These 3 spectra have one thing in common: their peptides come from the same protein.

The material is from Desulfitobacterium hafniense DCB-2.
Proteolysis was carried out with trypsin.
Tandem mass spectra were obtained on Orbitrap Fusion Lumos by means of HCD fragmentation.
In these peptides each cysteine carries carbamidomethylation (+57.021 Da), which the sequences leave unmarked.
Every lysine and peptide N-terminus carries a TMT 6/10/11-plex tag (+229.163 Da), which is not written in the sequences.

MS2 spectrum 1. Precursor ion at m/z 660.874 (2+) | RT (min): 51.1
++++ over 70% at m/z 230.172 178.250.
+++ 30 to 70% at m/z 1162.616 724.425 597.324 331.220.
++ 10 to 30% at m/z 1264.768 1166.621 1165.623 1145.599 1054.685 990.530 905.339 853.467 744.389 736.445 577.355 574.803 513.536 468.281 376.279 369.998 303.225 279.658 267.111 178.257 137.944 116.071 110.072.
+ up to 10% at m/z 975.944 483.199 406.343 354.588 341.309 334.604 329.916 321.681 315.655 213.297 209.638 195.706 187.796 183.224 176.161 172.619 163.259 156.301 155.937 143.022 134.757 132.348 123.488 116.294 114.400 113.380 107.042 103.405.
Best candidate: THEFSNK, 0.98
Assigned peaks: imm. H = 110.072, tag ion = 230.172, a1 = 303.225, b1 = 331.220, y1 = 376.279, b2 = 468.281, y3 = 577.355, b3 = 597.324, y4 = 724.425, b4 = 744.389, y5 = 853.467, y6 = 990.530

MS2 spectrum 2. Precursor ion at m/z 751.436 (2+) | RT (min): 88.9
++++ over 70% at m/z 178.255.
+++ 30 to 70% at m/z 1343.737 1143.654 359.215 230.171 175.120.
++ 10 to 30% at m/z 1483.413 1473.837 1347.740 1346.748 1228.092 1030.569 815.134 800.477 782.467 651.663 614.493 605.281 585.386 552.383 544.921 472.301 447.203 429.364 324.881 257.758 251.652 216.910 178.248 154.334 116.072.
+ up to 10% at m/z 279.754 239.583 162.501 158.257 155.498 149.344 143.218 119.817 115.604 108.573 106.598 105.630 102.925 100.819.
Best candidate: ELLQSVSNNLR, 0.98
Assigned peaks: y1 = 175.120, tag ion = 230.171, b1 = 359.215, b2 = 472.301, b3 = 585.386, b5-H2O = 782.467, b5 = 800.477, y9 = 1030.569, y10 = 1143.654

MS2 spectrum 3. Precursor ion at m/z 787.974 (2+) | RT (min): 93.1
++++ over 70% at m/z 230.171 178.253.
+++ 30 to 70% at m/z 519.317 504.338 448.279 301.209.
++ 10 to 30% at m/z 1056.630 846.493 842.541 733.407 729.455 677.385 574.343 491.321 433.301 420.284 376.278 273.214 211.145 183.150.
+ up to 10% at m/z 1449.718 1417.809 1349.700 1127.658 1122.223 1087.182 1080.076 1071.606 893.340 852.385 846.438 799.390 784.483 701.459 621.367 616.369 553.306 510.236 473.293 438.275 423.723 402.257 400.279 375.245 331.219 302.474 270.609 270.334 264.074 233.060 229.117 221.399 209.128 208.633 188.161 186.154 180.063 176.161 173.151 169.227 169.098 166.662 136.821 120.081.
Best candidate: AFAPIINDAGK, 0.99
Assigned peaks: imm. F = 120.081, int(AP) = 169.098, int(PI-CO) = 183.150, int(PI) = 211.145, tag ion = 230.171, a1 = 273.214, b1 = 301.209, y1 = 376.278, a2 = 420.284, y2 = 433.301, int(PIIN) = 438.275, b2 = 448.279, a3 = 491.321, y3 = 504.338, b3 = 519.317, b4 = 616.369, a5 = 701.459, b5 = 729.455, y5 = 733.407, b6 = 842.541, y6 = 846.493, y8 = 1056.630, b8 = 1071.606

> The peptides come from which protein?
histidine kinase (Dhaf_1240, B8G182).

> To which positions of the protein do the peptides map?
ELLQSVSNNLR (71-81), AFAPIINDAGK (138-148), THEFSNK (334-340).

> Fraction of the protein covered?
Coverage = 29/541 residues = 5%.